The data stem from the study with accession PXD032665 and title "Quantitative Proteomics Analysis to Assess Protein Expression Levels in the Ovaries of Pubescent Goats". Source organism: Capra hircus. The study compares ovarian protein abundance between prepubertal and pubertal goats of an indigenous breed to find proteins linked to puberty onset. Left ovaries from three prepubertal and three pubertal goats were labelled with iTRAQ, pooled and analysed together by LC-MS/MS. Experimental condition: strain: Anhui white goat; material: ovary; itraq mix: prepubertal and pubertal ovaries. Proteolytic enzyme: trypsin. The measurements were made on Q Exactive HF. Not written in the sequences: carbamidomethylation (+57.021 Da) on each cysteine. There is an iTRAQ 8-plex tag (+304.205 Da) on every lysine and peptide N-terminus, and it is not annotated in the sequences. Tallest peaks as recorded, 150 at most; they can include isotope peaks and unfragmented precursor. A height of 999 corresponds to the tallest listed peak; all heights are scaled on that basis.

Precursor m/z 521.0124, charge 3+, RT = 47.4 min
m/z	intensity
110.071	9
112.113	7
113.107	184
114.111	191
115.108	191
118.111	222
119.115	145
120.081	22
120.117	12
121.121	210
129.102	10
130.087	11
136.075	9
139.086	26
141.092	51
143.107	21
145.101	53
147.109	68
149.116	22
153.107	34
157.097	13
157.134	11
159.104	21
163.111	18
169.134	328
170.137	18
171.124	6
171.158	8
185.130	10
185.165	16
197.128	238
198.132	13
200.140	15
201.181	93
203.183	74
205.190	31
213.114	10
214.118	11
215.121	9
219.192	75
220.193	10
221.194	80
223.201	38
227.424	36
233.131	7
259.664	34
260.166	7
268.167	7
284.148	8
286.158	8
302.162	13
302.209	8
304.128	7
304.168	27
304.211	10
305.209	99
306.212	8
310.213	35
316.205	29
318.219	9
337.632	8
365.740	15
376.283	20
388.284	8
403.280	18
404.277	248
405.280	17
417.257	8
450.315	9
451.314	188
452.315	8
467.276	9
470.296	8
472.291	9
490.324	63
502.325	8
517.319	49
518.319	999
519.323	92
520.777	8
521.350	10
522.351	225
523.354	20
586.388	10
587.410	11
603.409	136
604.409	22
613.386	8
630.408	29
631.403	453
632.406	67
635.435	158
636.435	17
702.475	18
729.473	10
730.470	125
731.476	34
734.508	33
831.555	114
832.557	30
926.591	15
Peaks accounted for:
451.31 y1 +K
635.44 y3 +IA
318.22 y3++
734.51 y4 +V
831.56 y5 +P
404.28 b1 +V
518.32 b2 +N
631.40 b3 +I
730.47 b4 +V
926.59 b6 +PV
613.39 b3-H2O
376.28 a1
490.32 a2
603.41 a3
702.48 a4
169.13 internal VP-CO
197.13 internal VP
310.21 internal IVP
305.21 tag ion
113.11 reporter
114.11 reporter
115.11 reporter
118.11 reporter
119.12 reporter
120.12 reporter
121.12 reporter
170.14 internal VP-CO M+1
198.13 internal VP M+1
306.21 tag ion M+1
405.28 b1 M+1
452.32 y1 M+1
519.32 b2 M+1
604.41 a3 M+1
632.41 b3 M+1
636.44 y3 M+1
731.48 b4 M+1
832.56 y5 M+1
Potential peptides:
- VNIVPVIAK (confidence 0.99)
Precursor error: -4.5 ppm | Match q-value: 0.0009 | Order not fixed by the main ion series: I7-A8